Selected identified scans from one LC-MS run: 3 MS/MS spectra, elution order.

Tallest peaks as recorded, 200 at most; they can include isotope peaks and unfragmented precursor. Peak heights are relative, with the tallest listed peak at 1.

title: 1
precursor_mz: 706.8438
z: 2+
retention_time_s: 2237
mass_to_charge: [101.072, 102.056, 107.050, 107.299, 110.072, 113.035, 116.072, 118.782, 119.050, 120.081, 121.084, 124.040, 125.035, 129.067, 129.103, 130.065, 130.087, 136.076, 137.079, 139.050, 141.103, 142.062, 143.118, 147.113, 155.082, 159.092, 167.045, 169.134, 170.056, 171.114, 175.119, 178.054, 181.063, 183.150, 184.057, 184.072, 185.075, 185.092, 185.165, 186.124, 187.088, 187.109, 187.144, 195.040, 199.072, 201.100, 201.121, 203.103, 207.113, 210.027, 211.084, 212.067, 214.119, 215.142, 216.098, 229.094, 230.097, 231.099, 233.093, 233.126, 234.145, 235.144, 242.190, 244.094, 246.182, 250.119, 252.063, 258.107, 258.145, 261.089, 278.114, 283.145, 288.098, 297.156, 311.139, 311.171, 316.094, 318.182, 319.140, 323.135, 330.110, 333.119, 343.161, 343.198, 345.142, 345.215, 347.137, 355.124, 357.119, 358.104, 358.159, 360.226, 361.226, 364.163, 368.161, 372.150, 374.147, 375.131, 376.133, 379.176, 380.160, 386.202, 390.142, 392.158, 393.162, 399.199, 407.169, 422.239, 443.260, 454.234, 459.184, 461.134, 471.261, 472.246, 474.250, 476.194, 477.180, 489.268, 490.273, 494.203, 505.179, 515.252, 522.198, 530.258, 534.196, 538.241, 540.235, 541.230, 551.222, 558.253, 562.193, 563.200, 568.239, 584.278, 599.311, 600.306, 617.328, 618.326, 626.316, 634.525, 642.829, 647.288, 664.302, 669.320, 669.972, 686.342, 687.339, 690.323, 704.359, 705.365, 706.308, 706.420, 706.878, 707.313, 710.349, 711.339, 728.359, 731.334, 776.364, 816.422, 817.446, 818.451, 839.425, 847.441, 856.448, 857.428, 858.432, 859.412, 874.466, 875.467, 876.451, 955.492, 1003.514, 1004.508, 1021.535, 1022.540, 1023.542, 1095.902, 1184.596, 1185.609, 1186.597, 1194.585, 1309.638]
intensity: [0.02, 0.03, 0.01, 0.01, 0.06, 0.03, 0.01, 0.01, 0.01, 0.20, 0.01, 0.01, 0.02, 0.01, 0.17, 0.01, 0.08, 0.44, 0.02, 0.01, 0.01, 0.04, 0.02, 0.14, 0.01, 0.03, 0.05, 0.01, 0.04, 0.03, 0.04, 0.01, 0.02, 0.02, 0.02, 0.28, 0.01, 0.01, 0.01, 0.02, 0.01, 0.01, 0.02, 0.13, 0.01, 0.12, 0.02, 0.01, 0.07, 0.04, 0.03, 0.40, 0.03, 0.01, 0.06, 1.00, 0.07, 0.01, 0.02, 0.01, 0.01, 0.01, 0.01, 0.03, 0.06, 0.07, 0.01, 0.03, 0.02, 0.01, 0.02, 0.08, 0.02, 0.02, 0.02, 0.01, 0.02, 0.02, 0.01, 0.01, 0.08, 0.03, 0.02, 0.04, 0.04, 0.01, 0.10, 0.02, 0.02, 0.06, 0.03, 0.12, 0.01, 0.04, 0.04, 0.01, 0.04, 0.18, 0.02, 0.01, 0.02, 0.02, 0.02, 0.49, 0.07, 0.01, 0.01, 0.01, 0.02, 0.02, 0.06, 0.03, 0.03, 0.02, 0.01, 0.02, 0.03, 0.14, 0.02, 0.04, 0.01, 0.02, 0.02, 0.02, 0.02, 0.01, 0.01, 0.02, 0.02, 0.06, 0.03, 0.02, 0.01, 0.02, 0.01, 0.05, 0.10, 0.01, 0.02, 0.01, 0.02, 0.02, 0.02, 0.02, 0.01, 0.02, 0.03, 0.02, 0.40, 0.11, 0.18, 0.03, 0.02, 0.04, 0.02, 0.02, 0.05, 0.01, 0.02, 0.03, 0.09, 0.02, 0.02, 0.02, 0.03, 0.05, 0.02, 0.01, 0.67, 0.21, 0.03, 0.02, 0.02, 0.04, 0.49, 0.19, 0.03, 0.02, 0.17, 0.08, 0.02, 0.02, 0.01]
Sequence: NNYFGLSQENVK (confident, 99%)
Peak assignments: 101.072 = imm Q | 102.056 = imm E | 120.081 = imm F | 121.084 = imm F iso1 | 129.103 = y1-H2O+ | 130.087 = y1-NH3+ | 136.076 = imm Y | 137.079 = imm Y iso1 | 143.118 = int(GL-CO) | 147.113 = y1+ | 171.114 = int(GL) | 186.124 = int(NV-CO) | 201.100 = a2+ | 211.084 = b2-H2O+ | 212.067 = b2-NH3+ | 214.119 = int(NV) | 216.098 = int(SQ) | 229.094 = b2+ | 230.097 = b2+ iso1 | 231.099 = b2+ iso2 | 244.094 = int(EN) | 246.182 = y2+ | 250.119 = int(NY-CO) | 258.107 = int(QE) | 258.145 = int(GLS) | 278.114 = int(NY) | 283.145 = int(YF-CO) | 311.139 = int(YF) | 318.182 = int(FGL) | 343.161 = int(ENV) | 343.198 = y3-NH3+ | 345.142 = int(SQE) | 360.226 = y3+ | 361.226 = y3+ iso1 | 364.163 = a3+ | 368.161 = int(YFG) | 372.150 = int(QEN) | 374.147 = b3-H2O+ | 375.131 = b3-NH3+ | 376.133 = b3-NH3+ iso1 | 386.202 = int(GLSQ) | 392.158 = b3+ | 393.162 = b3+ iso1 | 459.184 = int(SQEN) | 471.261 = y4-H2O+ | 472.246 = y4-NH3+ | 489.268 = y4+ | 490.273 = y4+ iso1 | 522.198 = b4-NH3+ | 599.311 = y5-H2O+ | 600.306 = y5-NH3+ | 617.328 = y5+ | 618.326 = y5+ iso1 | 687.339 = y6-NH3+ | 704.359 = y6+ | 705.365 = y6+ iso1 | 817.446 = y7+ | 818.451 = y7+ iso1 | 856.448 = y8-H2O+ | 874.466 = y8+ | 875.467 = y8+ iso1 | 1003.514 = y9-H2O+ | 1004.508 = y9-NH3+ | 1021.535 = y9+ | 1022.540 = y9+ iso1 | 1023.542 = y9+ iso2 | 1184.596 = y10+ | 1185.609 = y10+ iso1

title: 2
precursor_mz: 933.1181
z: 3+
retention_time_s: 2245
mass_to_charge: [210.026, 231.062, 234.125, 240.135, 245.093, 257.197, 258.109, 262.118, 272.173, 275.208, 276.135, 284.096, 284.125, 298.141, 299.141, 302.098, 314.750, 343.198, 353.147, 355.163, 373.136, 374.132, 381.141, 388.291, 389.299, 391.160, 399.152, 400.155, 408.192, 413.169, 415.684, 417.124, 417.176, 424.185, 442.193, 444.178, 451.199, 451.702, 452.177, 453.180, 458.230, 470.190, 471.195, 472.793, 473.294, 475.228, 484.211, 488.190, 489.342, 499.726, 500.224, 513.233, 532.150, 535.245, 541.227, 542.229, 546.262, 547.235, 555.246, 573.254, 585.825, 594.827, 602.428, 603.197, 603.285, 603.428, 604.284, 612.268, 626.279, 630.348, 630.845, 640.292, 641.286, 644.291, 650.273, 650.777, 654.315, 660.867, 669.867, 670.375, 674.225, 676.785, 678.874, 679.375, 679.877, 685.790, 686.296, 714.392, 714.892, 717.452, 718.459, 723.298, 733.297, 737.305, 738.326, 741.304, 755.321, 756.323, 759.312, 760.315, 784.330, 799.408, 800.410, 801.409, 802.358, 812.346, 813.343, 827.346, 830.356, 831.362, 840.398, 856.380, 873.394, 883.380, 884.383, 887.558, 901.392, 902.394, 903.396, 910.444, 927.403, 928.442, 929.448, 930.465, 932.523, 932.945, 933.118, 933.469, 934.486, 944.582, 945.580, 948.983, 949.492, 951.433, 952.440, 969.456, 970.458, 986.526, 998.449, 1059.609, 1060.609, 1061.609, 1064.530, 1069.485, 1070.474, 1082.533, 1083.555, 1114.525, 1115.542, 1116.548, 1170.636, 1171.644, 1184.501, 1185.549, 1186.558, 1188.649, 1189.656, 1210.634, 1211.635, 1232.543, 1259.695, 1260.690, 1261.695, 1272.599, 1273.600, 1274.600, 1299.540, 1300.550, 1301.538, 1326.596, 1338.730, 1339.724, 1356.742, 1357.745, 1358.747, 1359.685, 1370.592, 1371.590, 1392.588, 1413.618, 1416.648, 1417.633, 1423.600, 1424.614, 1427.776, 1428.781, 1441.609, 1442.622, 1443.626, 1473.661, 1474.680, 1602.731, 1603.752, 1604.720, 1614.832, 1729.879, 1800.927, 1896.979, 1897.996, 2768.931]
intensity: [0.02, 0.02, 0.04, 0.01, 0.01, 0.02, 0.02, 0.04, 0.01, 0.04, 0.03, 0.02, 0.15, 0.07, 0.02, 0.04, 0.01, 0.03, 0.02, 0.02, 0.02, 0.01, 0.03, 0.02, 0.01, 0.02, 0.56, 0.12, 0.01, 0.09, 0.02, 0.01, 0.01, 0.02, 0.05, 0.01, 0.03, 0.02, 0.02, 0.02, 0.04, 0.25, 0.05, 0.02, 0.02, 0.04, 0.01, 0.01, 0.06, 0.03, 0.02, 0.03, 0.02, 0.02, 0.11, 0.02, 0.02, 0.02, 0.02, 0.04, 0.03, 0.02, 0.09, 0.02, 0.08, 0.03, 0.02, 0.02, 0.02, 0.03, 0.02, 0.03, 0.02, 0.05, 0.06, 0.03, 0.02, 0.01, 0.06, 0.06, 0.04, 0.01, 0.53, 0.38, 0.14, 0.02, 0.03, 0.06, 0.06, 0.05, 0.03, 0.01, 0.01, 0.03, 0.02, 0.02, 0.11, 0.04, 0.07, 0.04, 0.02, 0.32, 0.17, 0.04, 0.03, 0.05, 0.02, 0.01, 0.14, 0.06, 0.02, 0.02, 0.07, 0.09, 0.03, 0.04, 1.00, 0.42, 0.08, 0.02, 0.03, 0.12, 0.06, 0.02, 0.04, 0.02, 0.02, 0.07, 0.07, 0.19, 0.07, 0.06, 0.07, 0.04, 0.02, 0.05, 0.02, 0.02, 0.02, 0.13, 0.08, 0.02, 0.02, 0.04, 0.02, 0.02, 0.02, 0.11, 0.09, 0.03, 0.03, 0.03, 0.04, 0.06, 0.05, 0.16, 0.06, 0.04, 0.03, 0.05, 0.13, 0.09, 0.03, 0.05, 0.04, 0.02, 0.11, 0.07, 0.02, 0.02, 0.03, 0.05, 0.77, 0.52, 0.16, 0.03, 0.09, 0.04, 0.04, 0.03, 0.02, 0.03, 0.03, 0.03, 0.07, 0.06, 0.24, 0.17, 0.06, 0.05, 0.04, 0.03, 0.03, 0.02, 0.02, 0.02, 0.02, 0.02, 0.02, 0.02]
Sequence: KVDDDADAAPADDAAPAEDGGLDLTLKK (confident, 99%)
Peak assignments: 231.062 = int(DD) | 240.135 = int(AAP) | 257.197 = y2-H2O+ | 258.109 = int(ADA) | 275.208 = y2+ | 284.125 = int(PAD) | 298.141 = int(PAE) | 299.141 = int(PAE) iso1 | 302.098 = int(DDA) | 343.198 = b3+ | 355.163 = int(DAAP) | 373.136 = int(DADA) | 388.291 = y3+ | 399.152 = int(PADD) | 400.155 = int(PADD) iso1 | 413.169 = int(PAED) | 415.684 = b8++ | 417.124 = int(DDDA) | 442.193 = b9-H2O++ | 451.199 = b9++ | 451.702 = b9++ iso1 | 458.230 = b4+ | 470.190 = int(PADDA) | 471.195 = int(PADDA) iso1 | 472.793 = y9++ | 473.294 = y9++ iso1 | 489.342 = y4+ | 499.726 = b10++ | 500.224 = b10++ iso1 | 535.245 = b11++ | 541.227 = int(PADDAA) | 542.229 = int(PADDAA) iso1 | 555.246 = b5-H2O+ | 573.254 = b5+ | 585.825 = y11-H2O++ | 594.827 = y11++ | 602.428 = y5+ | 603.428 = y5+ iso1 | 626.279 = b6-H2O+ | 630.348 = y12++ | 630.845 = y12++ iso1 | 644.291 = b6+ | 650.273 = b13++ | 650.777 = b13++ iso1 | 669.867 = y13-H2O++ | 676.785 = b14-H2O++ | 678.874 = y13++ | 679.375 = y13++ iso1 | 679.877 = y13++ iso2 | 685.790 = b14++ | 714.392 = y14++ | 714.892 = y14++ iso1 | 717.452 = y6+ | 718.459 = y6+ iso1 | 741.304 = b7-H2O+ | 759.312 = b7+ | 760.315 = b7+ iso1 | 802.358 = a8+ | 812.346 = b8-H2O+ | 813.343 = b8-H2O+ iso1 | 830.356 = b8+ | 831.362 = b8+ iso1 | 873.394 = a9+ | 883.380 = b9-H2O+ | 884.383 = b9-H2O+ iso1 | 887.558 = y8+ | 901.392 = b9+ | 902.394 = b9+ iso1 | 903.396 = b9+ iso2 | 933.118 = prec+++ | 944.582 = y9+ | 945.580 = y9+ iso1 | 948.983 = y19++ | 949.492 = y19++ iso1 | 998.449 = b10+ | 1059.609 = y10+ | 1060.609 = y10+ iso1 | 1061.609 = y10+ iso2 | 1069.485 = b11+ | 1170.636 = y11-H2O+ | 1171.644 = y11-H2O+ iso1 | 1184.501 = b12+ | 1188.649 = y11+ | 1189.656 = y11+ iso1 | 1259.695 = y12+ | 1260.690 = y12+ iso1 | 1261.695 = y12+ iso2 | 1299.540 = b13+ | 1300.550 = b13+ iso1 | 1338.730 = y13-H2O+ | 1339.724 = y13-NH3+ | 1356.742 = y13+ | 1357.745 = y13+ iso1 | 1358.747 = y13+ iso2 | 1413.618 = a15+ | 1423.600 = b15-H2O+ | 1424.614 = b15-H2O+ iso1 | 1427.776 = y14+ | 1428.781 = y14+ iso1 | 1441.609 = b15+ | 1442.622 = b15+ iso1 | 1443.626 = b15+ iso2 | 1896.979 = y19+ | 1897.996 = y19+ iso1
Likely co-fragmented peptide: NFEGGSSAWEPVGAGQDR, 2+, precursor 932.42. Ions: 262.118 = b2+ | 391.160 = b3+ | 475.228 = y4+ | 546.262 = y5+ | 603.285 = y6+ | 799.408 = y8+ | 1114.525 = y10+ | 1272.599 = y12+ | 1416.648 = y14+

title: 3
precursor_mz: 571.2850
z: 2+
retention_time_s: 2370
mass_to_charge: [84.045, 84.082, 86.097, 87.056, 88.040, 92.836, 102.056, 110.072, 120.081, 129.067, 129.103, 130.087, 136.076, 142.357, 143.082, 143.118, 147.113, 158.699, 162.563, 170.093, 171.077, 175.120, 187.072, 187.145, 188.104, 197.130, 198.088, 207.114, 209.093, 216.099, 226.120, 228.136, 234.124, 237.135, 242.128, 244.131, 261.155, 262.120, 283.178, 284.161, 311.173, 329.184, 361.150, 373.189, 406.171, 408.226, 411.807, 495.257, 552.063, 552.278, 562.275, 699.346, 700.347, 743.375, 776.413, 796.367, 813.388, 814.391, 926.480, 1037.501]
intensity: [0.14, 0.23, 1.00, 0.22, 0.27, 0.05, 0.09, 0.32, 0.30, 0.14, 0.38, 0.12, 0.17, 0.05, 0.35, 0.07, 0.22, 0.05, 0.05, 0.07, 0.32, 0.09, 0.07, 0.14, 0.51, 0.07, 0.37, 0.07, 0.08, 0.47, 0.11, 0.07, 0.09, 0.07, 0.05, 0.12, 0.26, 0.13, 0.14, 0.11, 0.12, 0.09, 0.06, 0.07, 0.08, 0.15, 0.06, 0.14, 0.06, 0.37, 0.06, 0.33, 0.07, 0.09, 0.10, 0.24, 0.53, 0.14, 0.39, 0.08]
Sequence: NTLNFGSFNK (confident, 99%)
Peak assignments: 84.082 = imm K-NH3 | 86.097 = imm L/I | 87.056 = a1+ | 120.081 = imm F | 129.103 = y1-H2O+ | 130.087 = y1-NH3+ | 147.113 = y1+ | 188.104 = a2+ | 198.088 = b2-H2O+ | 216.099 = b2+ | 228.136 = int(LN) | 234.124 = int(NF-CO) | 244.131 = y2-NH3+ | 261.155 = y2+ | 262.120 = int(NF) | 311.173 = b3-H2O+ | 329.184 = b3+ | 406.171 = int(NFGS) | 408.226 = y3+ | 495.257 = y4+ | 552.278 = y5+ | 562.275 = prec-H2O++ | 699.346 = y6+ | 700.347 = y6+ iso1 | 796.367 = y7-NH3+ | 813.388 = y7+ | 814.391 = y7+ iso1 | 926.480 = y8+

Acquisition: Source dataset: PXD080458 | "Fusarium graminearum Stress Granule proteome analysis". The sample material stems from Fusarium graminearum. The peptides result from digestion with trypsin. Spectra were acquired on Q Exactive.